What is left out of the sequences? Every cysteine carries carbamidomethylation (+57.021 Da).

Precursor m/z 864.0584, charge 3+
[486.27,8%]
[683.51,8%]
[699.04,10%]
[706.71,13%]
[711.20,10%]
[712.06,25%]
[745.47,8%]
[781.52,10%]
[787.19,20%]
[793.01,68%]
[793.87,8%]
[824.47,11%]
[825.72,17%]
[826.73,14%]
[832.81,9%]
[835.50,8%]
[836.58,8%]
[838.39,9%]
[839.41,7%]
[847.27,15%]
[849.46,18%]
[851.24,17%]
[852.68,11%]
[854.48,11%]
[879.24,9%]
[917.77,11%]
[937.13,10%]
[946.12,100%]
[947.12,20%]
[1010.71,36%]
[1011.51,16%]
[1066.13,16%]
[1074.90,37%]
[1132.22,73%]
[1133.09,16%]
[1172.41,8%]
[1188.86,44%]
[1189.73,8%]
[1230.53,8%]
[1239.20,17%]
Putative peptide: ITLDQEGNPTVTQSDMDHGSSETK 90%
Modified residues: none
Chemical formula: C104H168N30O45S
Theoretical neutral mass: 2589.1501 Da
Mass error: +1.3 ppm
Observed mass: 2589.153 Da
Marked peaks:
| m/z | ion |
|---|---|
| 683.51 | b6-NH3 |
| 712.06 | y13(2+) |
| 745.47 | y7 |
| 793.01 | y22(3+) |
| 854.48 | b8-NH3 |
| 917.77 | y17(2+) |
| 937.13 | y18-H2O(2+) |
| 946.12 | y18(2+) |
| 1010.71 | y19(2+) |
| 1074.90 | y20(2+) |
| 1132.22 | y21(2+) |
| 1172.41 | b22(2+) |
| 1188.86 | y22(2+) |
| 1239.20 | y23(2+) |

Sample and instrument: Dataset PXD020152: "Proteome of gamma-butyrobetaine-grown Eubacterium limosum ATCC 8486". The sample was taken from Eubacterium limosum. Conditions of this sample: strain: ATCC 8486; genome: CP019962.1; material: cells; treatment: gamma-butyrobetaine as growth substrate; dose: 50 mM; medium: defined anaerobic low salt medium. The enzyme used for digestion was trypsin. The experiment used Orbitrap Fusion as its mass spectrometer. The fragment scans are low resolution (about ±0.5 m/z).